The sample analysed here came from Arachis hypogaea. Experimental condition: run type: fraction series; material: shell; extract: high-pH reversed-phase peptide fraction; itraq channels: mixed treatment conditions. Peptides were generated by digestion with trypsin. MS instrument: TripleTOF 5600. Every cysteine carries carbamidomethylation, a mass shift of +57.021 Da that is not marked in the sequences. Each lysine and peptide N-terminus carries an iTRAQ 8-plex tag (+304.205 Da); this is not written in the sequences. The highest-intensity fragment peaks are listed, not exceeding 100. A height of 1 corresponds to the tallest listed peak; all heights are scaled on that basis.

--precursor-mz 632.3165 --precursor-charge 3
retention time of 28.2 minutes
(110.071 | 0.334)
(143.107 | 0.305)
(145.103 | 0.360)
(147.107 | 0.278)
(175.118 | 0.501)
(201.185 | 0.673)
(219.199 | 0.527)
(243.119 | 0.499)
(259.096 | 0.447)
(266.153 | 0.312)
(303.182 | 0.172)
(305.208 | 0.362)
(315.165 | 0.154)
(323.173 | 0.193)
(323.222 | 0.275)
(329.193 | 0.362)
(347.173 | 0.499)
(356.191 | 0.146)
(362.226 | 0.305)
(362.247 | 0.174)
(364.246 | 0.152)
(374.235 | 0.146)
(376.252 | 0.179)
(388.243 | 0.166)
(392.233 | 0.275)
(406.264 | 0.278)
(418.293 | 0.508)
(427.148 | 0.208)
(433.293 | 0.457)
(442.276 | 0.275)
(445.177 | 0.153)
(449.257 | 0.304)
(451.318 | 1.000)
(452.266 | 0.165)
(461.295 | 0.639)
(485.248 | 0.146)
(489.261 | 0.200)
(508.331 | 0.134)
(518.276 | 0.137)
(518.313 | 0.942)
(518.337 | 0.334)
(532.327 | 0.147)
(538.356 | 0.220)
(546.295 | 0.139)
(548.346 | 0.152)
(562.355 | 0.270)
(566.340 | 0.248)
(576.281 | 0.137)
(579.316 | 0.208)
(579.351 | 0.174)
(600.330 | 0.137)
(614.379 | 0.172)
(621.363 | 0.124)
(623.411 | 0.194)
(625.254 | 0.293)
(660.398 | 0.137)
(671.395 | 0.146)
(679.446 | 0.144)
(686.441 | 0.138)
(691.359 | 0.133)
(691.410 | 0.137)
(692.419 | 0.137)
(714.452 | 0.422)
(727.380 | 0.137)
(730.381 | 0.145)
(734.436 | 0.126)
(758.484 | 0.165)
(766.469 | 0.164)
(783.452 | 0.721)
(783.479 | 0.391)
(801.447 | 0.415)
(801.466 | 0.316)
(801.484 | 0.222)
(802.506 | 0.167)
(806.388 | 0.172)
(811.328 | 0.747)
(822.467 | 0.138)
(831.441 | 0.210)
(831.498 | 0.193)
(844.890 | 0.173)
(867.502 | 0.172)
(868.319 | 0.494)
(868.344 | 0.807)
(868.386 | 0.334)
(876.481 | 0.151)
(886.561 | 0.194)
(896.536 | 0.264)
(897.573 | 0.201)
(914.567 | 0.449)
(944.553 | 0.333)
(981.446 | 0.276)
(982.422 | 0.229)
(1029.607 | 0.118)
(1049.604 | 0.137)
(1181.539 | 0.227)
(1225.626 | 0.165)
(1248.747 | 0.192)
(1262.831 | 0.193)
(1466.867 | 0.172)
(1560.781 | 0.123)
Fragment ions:
y1 +R: 175.118
y3 +GD: 347.173
y5 +YD: 625.254
y7 +GE: 811.328
y8 +G: 868.344
y9 +I: 981.446
y11 +SL: 1181.539
b1 +G: 362.226
b2 +V: 461.295
b3 +G: 518.313
b5 +PV: 714.452
b6 +S: 801.484
b7 +L: 914.567
y4-NH3: 445.177
b6-H2O: 783.479
b7-H2O: 896.536
a2: 433.293
a7: 886.561
tag ion: 305.208
Peptide call: GVGPVSLIGGEYDGDR
Confidence: 0.99
Other contenders: none found
Chemical formula: C75[13C]7H131N22[15N]O28 | Theoretical neutral mass: 1893.9739 Da | Explained intensity: 30% | Backbone bonds with an ion: 11 of 15 | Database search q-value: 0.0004 | Neutral mass: 1893.928 Da | Order taken from the database: P4-V5, G10-E11, Y12-D13, G14-D15